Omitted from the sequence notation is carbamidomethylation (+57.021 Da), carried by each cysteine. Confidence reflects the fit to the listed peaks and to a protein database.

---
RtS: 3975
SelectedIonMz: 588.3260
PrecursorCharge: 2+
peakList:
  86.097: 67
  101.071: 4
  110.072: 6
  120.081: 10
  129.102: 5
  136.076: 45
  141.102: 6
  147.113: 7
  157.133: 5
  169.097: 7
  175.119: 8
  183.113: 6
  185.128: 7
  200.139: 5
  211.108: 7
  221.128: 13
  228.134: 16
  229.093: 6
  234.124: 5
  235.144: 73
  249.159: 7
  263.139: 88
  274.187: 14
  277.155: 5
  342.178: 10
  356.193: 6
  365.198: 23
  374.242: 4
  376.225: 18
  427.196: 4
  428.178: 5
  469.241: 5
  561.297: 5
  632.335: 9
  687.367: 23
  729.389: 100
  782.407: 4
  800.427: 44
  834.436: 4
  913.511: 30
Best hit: VYIAPATGEVR
Chance of being right: 0.99
Elemental formula: C53H86N14O16
Theoretical neutral mass: 1174.6346 Da
Precursor error: +2.4 ppm
Intensity explained: 79%
Bond coverage: 7 of 10
Source protein: Calponin-homology (CH) domain-containing protein (fln-1, U4PBJ9)
Protein's organism: Caenorhabditis elegans
Residues whose order the peaks leave open: V1-Y2, T7-E9
Identified fragments:
- imm. L/I, 86.097
- imm. Y, 136.076
- AP-CO internal, 141.102
- IA-CO internal, 157.133
- AP internal, 169.097
- y1, 175.119
- IA internal, 185.128
- a2, 235.144
- YI-CO internal, 249.159
- b2, 263.139
- y2, 274.187
- YI internal, 277.155
- y7-H2O(2+), 356.193
- y7(2+), 365.198
- b3, 376.225
- y5, 561.297
- y6, 632.335
- y7, 729.389
- y8, 800.427
- y9, 913.511
Probably co-isolated: INNFPSENLK [z=2] - y1 147.113, b2 228.134, b3 342.178, y3 374.242, y6 687.367, y7 834.436

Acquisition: The study covers Caenorhabditis elegans and Homo sapiens. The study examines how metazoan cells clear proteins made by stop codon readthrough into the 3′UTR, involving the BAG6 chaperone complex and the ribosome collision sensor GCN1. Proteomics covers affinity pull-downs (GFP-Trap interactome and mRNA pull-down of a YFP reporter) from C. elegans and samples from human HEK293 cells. The proteins had been digested by trypsin. Peptides were fragmented with HCD and the spectra were recorded on Q Exactive HF.